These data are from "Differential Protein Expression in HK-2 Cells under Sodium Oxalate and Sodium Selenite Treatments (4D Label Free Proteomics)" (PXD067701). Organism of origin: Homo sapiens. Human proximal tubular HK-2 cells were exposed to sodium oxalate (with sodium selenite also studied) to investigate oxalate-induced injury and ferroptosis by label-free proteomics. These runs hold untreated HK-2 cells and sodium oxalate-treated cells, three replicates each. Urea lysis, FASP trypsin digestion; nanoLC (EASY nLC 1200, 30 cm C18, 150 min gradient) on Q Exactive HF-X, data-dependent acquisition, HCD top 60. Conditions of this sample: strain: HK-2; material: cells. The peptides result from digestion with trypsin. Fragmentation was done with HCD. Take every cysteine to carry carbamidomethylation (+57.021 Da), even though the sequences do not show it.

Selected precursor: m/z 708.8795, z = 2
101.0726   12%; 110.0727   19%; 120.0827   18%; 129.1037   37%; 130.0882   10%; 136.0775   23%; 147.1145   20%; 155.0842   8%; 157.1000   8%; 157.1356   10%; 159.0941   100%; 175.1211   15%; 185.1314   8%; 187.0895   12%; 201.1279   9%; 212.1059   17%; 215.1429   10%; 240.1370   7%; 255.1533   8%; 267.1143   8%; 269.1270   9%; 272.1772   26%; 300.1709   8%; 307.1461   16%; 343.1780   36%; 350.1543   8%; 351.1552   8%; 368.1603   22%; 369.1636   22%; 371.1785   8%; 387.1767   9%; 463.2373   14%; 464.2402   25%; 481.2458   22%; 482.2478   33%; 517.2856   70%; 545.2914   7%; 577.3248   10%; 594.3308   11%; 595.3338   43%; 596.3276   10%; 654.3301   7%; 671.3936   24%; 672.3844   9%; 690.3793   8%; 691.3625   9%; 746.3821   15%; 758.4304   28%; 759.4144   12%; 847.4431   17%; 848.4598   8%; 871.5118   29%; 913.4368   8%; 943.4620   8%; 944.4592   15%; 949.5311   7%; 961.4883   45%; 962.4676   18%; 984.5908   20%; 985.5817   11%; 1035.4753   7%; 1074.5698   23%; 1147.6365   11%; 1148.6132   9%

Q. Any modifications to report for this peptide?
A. No, none to report.

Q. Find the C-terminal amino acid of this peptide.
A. Residue: lysine (K).

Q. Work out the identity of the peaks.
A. immonium W (159.0941), y4 (517.2856), y8 (961.4883), a2 (129.1037), b3 (343.1780), y9 (1074.5698), y8^2 (481.2458), y1 (147.1145), y7 (847.4431), y2 (307.1461), y8-17 (944.4592), immonium Q (101.0726), y1-17 (130.0882), int(PLC) (371.1785), b2 (157.1000), b6-17 (654.3301)

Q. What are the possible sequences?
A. GVWLNTTQPLCK [99%]

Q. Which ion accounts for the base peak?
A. The signal at m/z 159.0941 corresponds to immonium W, namely the immonium ion of tryptophan.